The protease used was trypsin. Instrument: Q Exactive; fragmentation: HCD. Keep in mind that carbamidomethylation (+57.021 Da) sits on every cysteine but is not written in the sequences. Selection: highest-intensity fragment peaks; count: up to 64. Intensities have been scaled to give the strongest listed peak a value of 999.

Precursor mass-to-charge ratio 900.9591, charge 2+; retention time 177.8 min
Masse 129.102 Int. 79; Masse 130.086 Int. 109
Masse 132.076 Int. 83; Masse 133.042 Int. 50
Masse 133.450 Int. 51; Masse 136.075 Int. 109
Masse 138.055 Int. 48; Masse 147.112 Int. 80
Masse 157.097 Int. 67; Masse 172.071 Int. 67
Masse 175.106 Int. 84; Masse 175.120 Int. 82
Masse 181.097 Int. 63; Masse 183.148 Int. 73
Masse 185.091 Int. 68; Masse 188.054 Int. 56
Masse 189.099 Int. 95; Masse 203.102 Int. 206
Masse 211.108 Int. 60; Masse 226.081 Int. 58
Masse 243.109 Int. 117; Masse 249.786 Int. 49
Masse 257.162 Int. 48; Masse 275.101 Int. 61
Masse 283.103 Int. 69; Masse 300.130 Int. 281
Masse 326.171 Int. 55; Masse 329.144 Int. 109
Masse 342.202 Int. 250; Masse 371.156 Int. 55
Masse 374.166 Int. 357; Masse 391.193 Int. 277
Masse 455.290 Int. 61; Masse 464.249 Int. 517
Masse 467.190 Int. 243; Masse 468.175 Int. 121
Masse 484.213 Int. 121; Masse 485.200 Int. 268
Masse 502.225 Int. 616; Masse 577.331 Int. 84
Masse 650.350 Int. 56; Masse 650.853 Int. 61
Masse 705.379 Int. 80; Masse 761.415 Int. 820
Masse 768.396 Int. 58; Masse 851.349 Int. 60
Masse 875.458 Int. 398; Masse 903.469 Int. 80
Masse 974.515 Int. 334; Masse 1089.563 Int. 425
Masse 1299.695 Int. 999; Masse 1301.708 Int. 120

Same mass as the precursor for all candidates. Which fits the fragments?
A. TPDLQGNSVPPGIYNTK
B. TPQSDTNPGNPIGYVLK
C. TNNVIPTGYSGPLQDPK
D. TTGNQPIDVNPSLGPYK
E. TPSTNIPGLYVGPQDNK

D, i.e. TTGNQPIDVNPSLGPYK. Totals of matched b and y ions: 1 for A, 1 for B, 1 for C, 12 for D and 3 for E.

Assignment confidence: 0.99
Fragment assignments:
1299.695 → y12
761.415 → y7
502.225 → b5
464.249 → y4
1089.563 → y10
875.458 → y8
374.166 → b4
974.515 → y9
300.130 → GNQ internal
485.200 → b5-NH3
203.102 → b2
484.213 → b5-H2O
243.109 → NQ internal
136.075 → imm. Y
130.086 → y1-NH3
329.144 → DVN internal
175.106 → a2
577.331 → y5
147.112 → y1
705.379 → y13-H2O^2
129.102 → y1-H2O
185.091 → b2-H2O
172.071 → GN internal
650.853 → y12^2 iso1
650.350 → y12^2
326.171 → PID internal